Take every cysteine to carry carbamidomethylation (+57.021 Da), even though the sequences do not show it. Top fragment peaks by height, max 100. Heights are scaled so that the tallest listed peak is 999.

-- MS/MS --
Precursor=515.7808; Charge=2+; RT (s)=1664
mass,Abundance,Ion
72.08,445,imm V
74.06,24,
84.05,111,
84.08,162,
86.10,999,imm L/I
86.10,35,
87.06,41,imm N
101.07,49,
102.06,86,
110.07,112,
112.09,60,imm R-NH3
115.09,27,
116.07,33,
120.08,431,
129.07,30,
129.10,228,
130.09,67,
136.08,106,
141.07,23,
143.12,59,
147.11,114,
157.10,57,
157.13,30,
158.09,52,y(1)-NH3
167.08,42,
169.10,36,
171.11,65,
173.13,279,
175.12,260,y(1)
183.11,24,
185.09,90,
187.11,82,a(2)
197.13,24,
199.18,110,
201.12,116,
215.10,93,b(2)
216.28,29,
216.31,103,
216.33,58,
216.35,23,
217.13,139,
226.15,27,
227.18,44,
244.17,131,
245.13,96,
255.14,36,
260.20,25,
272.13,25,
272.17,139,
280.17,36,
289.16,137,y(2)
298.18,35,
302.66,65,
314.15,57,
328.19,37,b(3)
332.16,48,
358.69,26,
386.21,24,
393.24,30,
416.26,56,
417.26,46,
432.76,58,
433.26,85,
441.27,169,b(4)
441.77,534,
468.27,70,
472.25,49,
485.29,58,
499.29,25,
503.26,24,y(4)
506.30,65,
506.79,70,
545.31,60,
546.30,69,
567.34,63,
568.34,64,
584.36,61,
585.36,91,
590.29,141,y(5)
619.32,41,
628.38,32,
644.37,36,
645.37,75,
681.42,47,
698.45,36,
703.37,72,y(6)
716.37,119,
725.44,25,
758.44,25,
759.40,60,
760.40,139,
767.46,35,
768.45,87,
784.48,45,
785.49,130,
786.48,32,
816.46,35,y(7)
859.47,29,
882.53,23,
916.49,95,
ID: VDLLSVDNR (99%)
Chemical formula: C43H75N13O16
Error: +1.5 ppm
Matched intensity: 29%
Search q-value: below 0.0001
Protein match: Expressed conserved protein (EmuJ_000343400, A0A068XVU2)
Location: 190-198
Precursor neutral mass: 1029.547 Da

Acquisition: The sample was sourced from Echinococcus multilocularis. Conditions of this sample: material: metacestode vesicle tissue; method: nanoLC C18, Q Exactive, data-dependent label-free. The digesting enzyme was trypsin. Fragmentation type: HCD.